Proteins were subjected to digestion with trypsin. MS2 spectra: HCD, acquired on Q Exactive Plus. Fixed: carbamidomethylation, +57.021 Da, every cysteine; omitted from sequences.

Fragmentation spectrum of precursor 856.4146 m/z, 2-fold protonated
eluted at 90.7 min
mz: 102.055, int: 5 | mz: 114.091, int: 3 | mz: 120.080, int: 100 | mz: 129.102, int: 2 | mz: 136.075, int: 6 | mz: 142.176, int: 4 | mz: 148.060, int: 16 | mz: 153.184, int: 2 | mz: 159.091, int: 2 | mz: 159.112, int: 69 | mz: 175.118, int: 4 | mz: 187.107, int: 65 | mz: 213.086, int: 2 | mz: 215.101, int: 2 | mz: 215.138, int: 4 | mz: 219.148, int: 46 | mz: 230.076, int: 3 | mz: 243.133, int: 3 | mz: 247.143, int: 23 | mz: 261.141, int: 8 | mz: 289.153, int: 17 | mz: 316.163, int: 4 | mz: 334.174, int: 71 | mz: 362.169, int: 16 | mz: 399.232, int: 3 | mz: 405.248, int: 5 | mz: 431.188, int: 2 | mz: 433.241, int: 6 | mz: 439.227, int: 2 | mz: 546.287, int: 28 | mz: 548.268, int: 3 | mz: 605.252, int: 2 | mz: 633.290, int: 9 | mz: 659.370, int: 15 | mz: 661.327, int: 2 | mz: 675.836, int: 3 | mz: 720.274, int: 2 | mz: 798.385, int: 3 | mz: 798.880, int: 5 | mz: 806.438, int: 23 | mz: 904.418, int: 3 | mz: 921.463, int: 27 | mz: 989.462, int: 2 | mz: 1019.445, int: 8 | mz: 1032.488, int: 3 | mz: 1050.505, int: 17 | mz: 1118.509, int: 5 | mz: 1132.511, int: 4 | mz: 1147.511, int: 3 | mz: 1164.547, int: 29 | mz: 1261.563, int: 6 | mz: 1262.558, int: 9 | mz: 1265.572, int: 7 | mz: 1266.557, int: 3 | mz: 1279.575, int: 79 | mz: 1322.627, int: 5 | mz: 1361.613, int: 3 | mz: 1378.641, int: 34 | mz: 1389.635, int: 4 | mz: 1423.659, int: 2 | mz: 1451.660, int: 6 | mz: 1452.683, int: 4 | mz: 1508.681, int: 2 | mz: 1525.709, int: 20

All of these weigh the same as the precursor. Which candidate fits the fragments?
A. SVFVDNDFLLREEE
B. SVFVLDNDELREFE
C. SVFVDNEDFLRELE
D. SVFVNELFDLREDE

Candidate C, SVFVDNEDFLRELE. Number of matched b and y ions: 10 for A, 7 for B, 17 for C and 8 for D.

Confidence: 99%
Peak labels:
102.055  immonium E
120.080  immonium F
148.060  y1
159.112  a2
187.107  b2
215.101  int. VD
219.148  int. VF-CO
230.076  int. DN
243.133  y2-H2O
247.143  int. VF
261.141  y2
316.163  b3-H2O
334.174  b3
362.169  int. FVD
399.232  int. LRE
405.248  a4
433.241  b4
546.287  y4
548.268  b5
659.370  y5
806.438  y6
921.463  y7
1032.488  y8-H2O
1050.505  y8
1147.511  y9-NH3
1164.547  y9
1261.563  y10-H2O
1262.558  y10-NH3
1279.575  y10
1322.627  b11
1361.613  y11-NH3
1378.641  y11
1451.660  b12
1508.681  y12-NH3
1525.709  y12